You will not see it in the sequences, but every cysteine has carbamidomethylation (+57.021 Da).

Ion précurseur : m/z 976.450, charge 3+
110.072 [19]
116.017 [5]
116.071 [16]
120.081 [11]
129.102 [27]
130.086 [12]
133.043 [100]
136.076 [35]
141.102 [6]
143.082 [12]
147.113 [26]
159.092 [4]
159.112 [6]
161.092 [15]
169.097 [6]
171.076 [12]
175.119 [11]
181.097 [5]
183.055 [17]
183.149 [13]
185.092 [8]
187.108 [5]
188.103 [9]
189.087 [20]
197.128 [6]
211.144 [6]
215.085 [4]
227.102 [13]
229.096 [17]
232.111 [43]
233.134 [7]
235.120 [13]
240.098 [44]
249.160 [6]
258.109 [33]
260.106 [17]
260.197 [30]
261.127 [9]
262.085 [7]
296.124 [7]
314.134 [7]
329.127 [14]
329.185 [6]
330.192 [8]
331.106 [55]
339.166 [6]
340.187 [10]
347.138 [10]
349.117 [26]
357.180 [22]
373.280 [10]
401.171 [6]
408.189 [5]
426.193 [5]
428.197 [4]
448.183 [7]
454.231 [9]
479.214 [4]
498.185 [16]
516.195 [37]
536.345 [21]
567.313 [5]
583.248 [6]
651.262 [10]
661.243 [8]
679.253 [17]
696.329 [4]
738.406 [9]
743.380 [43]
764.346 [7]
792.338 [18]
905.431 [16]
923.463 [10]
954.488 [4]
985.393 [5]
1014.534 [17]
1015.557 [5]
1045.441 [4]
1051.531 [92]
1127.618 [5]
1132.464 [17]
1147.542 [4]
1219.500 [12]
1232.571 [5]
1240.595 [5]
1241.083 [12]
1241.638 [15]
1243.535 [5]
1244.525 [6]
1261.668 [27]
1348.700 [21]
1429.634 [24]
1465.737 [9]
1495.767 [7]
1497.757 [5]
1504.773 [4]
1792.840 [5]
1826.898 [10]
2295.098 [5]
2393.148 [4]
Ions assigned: [(147.113, "y1 +K"), (260.197, "y2 +L"), (373.280, "y3 +I"), (536.345, "y4 +Y"), (738.406, "y6 +SD"), (1051.531, "y9 +PSE"), (1261.668, "y11 +PI"), (1348.700, "y12 +S"), (1495.767, "y13 +F"), (1147.542, "y19++"), (2393.148, "y20 +V"), (189.087, "b2 +ST"), (349.117, "b3 +C"), (448.183, "b4 +V"), (129.102, "y1-H2O"), (130.086, "y1-NH3"), (171.076, "b2-H2O"), (331.106, "b3-H2O"), (161.092, "a2"), (296.124, "internal PSE-H2O"), (314.134, "internal PSE"), (329.127, "internal CVS-H2O"), (347.138, "internal CVS"), (479.214, "internal SDYI"), (516.195, "internal PSESD"), (679.253, "internal PSESDY"), (110.072, "immonium H"), (120.081, "immonium F"), (133.043, "immonium C(cam)"), (136.076, "immonium Y")]
Proposed sequence: STCVSVNNCICHFSPIPSESDYILK, near certain, 99%
PTMs: only the fixed ones | Molecular formula: C125H195N33O42S3 | Calculated mass: 2926.3300 Da | Intensity explained: 48% | Protein's organism: Spodoptera frugiperda

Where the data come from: Organisms in this study: Spodoptera frugiperda and Trichoplusia ni. The sample: strain: Sf21; material: cells; extract: tryptic peptides, high pH reversed-phase prefractionated; method: MaxQuant Andromeda peak list, HCD FTMS. The protease here was trypsin. Fragment m/z values are singly charged equivalents where a charge could be assigned, and as recorded otherwise.